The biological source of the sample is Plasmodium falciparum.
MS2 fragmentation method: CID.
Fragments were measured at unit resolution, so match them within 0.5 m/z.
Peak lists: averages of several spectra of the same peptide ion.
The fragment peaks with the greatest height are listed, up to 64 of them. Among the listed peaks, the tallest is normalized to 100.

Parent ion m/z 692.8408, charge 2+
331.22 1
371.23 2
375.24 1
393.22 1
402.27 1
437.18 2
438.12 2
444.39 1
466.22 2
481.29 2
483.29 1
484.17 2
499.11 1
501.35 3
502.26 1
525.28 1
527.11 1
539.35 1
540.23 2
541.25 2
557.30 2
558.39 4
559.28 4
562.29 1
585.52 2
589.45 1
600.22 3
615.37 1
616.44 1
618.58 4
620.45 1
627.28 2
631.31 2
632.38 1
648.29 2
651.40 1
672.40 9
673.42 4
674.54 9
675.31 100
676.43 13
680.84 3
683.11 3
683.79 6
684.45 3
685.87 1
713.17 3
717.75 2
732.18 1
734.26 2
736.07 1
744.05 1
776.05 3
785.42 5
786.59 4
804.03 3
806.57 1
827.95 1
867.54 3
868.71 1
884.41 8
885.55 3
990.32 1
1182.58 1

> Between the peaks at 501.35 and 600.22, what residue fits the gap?
A gap of 98.87 fits valine (V), residue mass 99.07.

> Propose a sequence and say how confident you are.
GDNDVVLGGYTFK, 99%

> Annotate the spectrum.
{"y(4)": 558.39, "y(6)": 672.40, "y(7)": 785.42, "y(8)": 884.41, "b(5)": 501.35, "b(6)": 600.22, "b(7)": 713.17, "y(8)-NH3": 867.54, "precursor-H2O^2": 683.79, "b(5) 13C": 502.26, "y(6) 13C": 673.42, "y(8)-NH3 13C": 868.71, "y(8) 13C": 885.55}

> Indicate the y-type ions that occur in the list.
y4, y6, y7 and y8.

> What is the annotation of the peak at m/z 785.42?
m/z 785.42 represents y(7), namely the last 7 residues (LGGYTFK), charge 1+.

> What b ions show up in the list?
b5, b6 and b7.